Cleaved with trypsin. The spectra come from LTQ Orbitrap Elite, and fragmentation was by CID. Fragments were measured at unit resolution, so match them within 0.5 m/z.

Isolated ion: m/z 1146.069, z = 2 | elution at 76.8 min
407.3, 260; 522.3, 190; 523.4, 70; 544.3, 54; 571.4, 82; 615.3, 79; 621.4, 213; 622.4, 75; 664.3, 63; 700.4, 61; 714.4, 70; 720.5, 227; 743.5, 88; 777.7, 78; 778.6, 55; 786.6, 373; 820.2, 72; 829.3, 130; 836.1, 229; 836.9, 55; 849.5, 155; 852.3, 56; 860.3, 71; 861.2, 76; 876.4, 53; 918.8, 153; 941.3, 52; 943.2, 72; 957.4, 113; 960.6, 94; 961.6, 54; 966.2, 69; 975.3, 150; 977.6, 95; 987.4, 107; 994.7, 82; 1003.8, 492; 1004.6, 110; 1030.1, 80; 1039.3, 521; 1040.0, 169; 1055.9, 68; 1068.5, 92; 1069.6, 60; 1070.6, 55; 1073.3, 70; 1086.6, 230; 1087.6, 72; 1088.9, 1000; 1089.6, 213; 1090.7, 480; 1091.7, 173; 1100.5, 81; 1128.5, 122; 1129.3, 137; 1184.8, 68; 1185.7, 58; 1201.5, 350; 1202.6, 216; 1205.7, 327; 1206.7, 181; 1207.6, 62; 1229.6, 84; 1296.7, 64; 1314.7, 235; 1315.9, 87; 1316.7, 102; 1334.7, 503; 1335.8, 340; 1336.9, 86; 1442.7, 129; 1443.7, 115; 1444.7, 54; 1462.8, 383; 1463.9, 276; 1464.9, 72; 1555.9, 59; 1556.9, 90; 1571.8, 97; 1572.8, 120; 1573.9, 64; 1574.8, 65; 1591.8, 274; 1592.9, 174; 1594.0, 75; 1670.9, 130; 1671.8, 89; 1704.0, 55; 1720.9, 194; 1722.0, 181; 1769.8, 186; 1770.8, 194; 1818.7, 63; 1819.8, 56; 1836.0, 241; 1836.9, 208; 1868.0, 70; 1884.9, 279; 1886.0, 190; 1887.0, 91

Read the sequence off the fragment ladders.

Precursor m/z 1146.069, charge 2+, neutral mass 2290.123 Da.

Beginning at water plus a proton (19.018), read the y ions from the C-terminus:
y ion 407.3: +388.3 = residues not identified by this step
y ion 522.3: +115.0 = D
y ion 621.4: +99.1 = V
y ion 720.5: +99.1 = V
y ion 849.5: +129.0 = E
y ion 977.6: +128.1 = K/Q
y ion 1090.7: +113.1 = L/I
y ion 1205.7: +115.0 = D
y ion 1334.7: +129.0 = E
y ion 1462.8: +128.1 = K/Q
y ion 1591.8: +129.0 = E
y ion 1720.9: +129.1 = E
y ion 1836.0: +115.1 = D
Between the last y ion and the whole peptide (MH+): 455.1 = residues not identified by this step

From the N-terminus, the b series, with one proton (1.007) as its origin:
b ion 571.4: +570.4 = residues not identified by this step
b ion 700.4: +129.0 = E
b ion 829.3: +128.9 = E
b ion 957.4: +128.1 = K/Q
b ion 1086.6: +129.2 = E
b ion 1201.5: +114.9 = D
b ion 1314.7: +113.2 = L/I
b ion 1442.7: +128.0 = K/Q
b ion 1571.8: +129.1 = E
b ion 1670.9: +99.1 = V
b ion 1769.8: +98.9 = V
b ion 1884.9: +115.1 = D
Difference between MH+ less water and the last b ion: 388.2 = residues not identified by this step

The steps fix [455.1 Da]DEE(K/Q)EDL(K/Q)EVVD[388.3 Da], where a mass stands for residues that they leave open. Mass does not tell L from I, so L stands for either.

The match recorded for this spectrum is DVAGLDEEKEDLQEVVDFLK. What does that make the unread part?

DVAGL weighs 455.238, for the gap of 455.1.
FLK weighs 388.247, for the gap of 388.3.
Peptide mass: 2290.122 Da (calculated).

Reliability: almost certain
Peak identities:
y3	407.3
y4	522.3
y5	621.4
y6	720.5
y7	849.5
y8	977.6
y9	1090.7
y10	1205.7
y11	1334.7
y12	1462.8
y13	1591.8
y14	1720.9
y14 2+	861.2
y15	1836.0
y15 2+	918.8
y16 2+	975.3
y17 2+	1003.8
y18 2+	1039.3
y19 2+	1088.9
b6	571.4
b7	700.4
b8	829.3
b9	957.4
b10	1086.6
b11	1201.5
b12	1314.7
b13	1442.7
b14	1571.8
b14 2+	786.6
b15	1670.9
b15 2+	836.1
b16	1769.8
b17	1884.9
y8-NH3	960.6
y11-H2O	1316.7
y14-NH3	1704.0
y16-H2O 2+	966.2
y17-H2O 2+	994.7
b10-H2O	1068.5
b12-H2O	1296.7
b17-NH3	1868.0
y4 isotope	523.4
y5 isotope	622.4
y8-NH3 isotope	961.6
b10 isotope	1087.6
y9 isotope	1091.7
b11 isotope	1202.6
y10 isotope	1206.7
b12 isotope	1315.9
y11 isotope	1335.8
b13 isotope	1443.7
y12 isotope	1463.9
y13 isotope	1592.9
b15 isotope	1671.8
y14 isotope	1722.0
b16 isotope	1770.8
y15 isotope	1836.9
b17 isotope	1886.0